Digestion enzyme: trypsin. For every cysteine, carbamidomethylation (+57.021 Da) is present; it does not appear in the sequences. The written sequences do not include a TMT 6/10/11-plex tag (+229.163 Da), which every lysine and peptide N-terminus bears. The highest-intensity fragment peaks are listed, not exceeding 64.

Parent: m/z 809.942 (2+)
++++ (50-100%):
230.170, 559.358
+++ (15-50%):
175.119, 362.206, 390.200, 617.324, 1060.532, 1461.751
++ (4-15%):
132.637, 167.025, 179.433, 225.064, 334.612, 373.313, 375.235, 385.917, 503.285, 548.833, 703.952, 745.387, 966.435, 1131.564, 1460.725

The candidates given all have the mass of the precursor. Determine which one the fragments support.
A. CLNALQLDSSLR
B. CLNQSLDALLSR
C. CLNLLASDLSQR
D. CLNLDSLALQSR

Option: B; peptide: CLNQSLDALLSR.

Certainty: 0.99
Fragment assignments: 175.119 y1 | 375.235 y3 | 559.358 y5 | 390.200 b1 | 503.285 b2 | 617.324 b3 | 745.387 b4 | 1060.532 b7 | 1131.564 b8 | 362.206 a1 | 230.170 tag ion